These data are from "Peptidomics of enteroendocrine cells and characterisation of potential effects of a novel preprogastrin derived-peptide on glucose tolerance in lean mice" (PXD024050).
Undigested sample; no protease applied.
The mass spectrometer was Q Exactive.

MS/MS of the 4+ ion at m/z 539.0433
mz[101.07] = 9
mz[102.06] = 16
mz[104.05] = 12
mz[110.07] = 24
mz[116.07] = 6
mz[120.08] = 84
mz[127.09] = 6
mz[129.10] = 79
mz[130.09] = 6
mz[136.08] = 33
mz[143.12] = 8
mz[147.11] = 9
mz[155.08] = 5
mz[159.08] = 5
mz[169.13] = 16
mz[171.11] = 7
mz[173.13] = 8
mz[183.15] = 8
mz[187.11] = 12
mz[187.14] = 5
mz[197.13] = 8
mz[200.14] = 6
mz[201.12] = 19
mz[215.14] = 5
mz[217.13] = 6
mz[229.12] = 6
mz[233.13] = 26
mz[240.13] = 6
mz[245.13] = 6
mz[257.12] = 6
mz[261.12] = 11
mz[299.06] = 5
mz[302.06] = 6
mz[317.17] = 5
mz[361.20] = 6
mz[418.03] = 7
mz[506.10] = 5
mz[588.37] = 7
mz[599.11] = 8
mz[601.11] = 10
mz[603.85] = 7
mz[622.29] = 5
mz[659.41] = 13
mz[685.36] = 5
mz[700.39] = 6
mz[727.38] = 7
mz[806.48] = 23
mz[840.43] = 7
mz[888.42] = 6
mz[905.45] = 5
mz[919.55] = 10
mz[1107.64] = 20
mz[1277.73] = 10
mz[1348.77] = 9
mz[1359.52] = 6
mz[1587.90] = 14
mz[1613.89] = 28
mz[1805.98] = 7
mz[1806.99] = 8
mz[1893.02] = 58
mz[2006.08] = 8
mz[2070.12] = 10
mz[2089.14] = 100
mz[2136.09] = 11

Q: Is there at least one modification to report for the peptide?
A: Yes, this peptide has oxidation on M1.

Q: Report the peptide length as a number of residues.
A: Its length is 20 residues.

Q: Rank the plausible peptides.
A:
  M(+15.99)LSAEEKAAVTSLFAKVKVD, 0.99

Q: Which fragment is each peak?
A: F immonium = 120.08; y18+ = 1893.02; a2+ = 233.13; y7+ = 806.48; y10+ = 1107.64; E immonium = 102.06; y15-H2O+ = 1587.90; y6+ = 659.41; M immonium = 104.05; b2+ = 261.12; y12+ = 1277.73; y8+ = 919.55; y13+ = 1348.77; y17+ isotope = 1806.99; y19+ = 2006.08; b2-CH4SO+ = 197.13; y5+ = 588.37; y11++ = 603.85; y17+ = 1805.98; y3+ = 361.20

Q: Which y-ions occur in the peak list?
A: y3, y5, y6, y7, y8, y10, y11, y12, y13, y17, y18 and y19.

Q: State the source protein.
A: Hemoglobin fetal subunit beta (P02081, Bos taurus), residues 1 to 20.

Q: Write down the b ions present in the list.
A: b2.

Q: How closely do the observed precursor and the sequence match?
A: Calculated m/z 539.0435 implies an error of -0.4 ppm.